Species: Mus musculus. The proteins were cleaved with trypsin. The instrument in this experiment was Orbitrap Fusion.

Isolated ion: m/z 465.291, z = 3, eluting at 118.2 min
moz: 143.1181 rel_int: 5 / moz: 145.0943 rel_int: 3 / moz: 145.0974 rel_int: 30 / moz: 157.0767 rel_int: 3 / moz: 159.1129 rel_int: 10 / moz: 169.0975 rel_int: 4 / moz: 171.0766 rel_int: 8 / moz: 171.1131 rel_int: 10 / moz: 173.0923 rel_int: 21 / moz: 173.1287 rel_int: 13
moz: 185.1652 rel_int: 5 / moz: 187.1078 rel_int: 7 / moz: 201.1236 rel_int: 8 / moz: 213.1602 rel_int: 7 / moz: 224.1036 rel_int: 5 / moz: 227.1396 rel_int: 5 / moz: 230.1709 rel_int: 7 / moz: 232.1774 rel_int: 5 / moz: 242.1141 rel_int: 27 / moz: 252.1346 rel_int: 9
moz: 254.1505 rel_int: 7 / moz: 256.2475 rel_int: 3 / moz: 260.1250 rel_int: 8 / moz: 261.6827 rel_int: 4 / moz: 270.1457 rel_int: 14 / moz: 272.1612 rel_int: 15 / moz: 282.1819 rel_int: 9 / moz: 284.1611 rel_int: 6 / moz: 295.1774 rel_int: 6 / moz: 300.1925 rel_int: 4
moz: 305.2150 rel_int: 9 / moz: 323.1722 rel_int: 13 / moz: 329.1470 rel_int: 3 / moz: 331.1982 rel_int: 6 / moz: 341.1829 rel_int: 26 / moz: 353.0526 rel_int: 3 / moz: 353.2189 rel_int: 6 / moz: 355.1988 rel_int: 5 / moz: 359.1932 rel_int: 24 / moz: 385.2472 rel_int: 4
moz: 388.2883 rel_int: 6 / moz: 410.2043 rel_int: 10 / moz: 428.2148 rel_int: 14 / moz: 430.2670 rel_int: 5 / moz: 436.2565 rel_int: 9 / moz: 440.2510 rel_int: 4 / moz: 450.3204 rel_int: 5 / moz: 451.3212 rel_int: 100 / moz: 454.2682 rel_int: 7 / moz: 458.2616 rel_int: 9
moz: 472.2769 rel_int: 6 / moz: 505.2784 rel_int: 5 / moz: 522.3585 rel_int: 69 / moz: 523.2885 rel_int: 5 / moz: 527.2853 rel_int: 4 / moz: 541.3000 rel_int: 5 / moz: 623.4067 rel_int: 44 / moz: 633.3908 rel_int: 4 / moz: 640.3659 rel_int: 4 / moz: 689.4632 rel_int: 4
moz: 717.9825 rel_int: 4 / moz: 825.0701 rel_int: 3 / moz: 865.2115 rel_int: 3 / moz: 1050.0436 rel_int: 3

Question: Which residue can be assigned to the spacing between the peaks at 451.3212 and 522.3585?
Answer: The residue mass of alanine (A) is 71.0371, which matches the gap of 71.0373.

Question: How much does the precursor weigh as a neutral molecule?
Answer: 1392.851 Da, found by subtracting 1.00728 from the m/z and multiplying the difference by 3.

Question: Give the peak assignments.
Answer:
451.3212 y_1
522.3585 y_2
261.6827 y_2^2
623.4067 y_3
187.1078 b_2
359.1932 b_4
458.2616 b_5
169.0975 b_2-H2O
270.1457 b_3-H2O
341.1829 b_4-H2O
440.2510 b_5-H2O
640.3659 b_7-H2O
159.1129 a_2
331.1982 a_4
430.2670 a_5
143.1181 int AV-CO
145.0974 int TA-CO
171.1131 int AV
173.0923 int TA
173.1287 int LS-CO
185.1652 int VL-CO
201.1236 int LS
213.1602 int VL
242.1141 int STA-H2O
254.1505 int TAV-H2O
260.1250 int STA
272.1612 int TAV
282.1819 int VLS-H2O
300.1925 int VLS
385.2472 int TAVL
305.2150 tag ion

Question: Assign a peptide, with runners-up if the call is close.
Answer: VSTAVLSITAK[TMTpro]
Probability correct: 0.99
Lower-ranked matches: none

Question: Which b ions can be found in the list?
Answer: b2, b4 and b5.